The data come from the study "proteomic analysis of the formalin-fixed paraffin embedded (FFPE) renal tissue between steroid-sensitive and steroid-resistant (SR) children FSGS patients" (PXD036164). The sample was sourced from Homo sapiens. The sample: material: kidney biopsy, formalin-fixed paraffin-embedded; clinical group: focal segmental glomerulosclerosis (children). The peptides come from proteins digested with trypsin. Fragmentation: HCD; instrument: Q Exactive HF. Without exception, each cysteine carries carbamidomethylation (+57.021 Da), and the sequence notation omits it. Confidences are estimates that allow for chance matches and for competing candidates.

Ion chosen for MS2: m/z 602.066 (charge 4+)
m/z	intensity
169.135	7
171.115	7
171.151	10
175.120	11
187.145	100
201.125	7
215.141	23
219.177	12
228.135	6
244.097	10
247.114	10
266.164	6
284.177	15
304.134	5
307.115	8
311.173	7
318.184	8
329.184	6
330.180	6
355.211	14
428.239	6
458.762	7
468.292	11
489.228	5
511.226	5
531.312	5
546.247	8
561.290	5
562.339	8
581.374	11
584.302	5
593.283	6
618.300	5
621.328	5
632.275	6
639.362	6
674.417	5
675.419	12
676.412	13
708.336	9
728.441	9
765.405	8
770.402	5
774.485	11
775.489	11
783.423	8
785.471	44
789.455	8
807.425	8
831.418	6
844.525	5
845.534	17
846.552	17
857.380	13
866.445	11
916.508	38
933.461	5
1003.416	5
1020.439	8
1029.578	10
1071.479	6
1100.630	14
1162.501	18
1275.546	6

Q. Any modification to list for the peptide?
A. No, there is none to report.

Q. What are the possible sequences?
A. TLDDTKPEGNYAAIMGFILAHK
Estimated probability: 0.99

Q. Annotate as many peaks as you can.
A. 284.177 y2, 355.211 y3, 468.292 y4, 581.374 y5, 728.441 y6, 785.471 y7, 916.508 y8, 458.762 y8++, 1029.578 y9, 1100.630 y10, 866.445 y16++, 215.141 b2, 546.247 b5, 1071.479 b10, 266.164 y2-H2O, 187.145 a2, 318.184 internal GFI

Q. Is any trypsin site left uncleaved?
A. None were missed.

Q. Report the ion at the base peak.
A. Ion: a2. m/z: 187.145. Corresponds to the first 2 residues (TL), charge 1+, minus CO.